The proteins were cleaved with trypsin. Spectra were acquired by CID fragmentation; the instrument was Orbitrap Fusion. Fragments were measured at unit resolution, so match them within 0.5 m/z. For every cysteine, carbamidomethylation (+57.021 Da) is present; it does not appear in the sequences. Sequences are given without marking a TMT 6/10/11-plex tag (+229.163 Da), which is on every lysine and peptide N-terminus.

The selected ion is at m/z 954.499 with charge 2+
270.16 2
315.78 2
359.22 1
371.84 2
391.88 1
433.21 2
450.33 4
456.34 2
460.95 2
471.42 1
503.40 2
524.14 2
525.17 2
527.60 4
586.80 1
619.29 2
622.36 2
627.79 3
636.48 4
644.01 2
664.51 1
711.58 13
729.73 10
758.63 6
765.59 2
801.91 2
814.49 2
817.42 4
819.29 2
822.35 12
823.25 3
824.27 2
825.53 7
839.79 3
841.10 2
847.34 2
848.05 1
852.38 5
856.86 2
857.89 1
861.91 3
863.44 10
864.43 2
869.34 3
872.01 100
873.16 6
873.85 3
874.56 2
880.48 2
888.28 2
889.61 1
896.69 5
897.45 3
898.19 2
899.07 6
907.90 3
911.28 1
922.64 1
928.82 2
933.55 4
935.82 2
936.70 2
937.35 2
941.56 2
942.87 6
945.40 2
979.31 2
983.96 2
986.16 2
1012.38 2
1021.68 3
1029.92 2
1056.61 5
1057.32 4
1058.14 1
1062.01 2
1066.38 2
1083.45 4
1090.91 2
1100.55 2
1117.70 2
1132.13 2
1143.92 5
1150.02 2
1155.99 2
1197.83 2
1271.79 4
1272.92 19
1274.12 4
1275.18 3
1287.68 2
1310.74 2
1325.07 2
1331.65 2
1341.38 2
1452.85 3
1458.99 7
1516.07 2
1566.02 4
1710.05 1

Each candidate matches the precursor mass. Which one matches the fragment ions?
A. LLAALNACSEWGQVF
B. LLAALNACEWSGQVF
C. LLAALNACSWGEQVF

Answer: A

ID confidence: 0.99
Matched peaks: 450.33 y4; 456.34 b2; 527.60 b3; 636.48 y5; 711.58 b5; 825.53 b6; 852.38 y7; 896.69 b7; 1012.38 y8; 1056.61 b8; 1083.45 y9; 1143.92 b9; 1272.92 b10; 1310.74 y11; 1452.85 y13; 1458.99 b11; 1516.07 b12; 1566.02 y14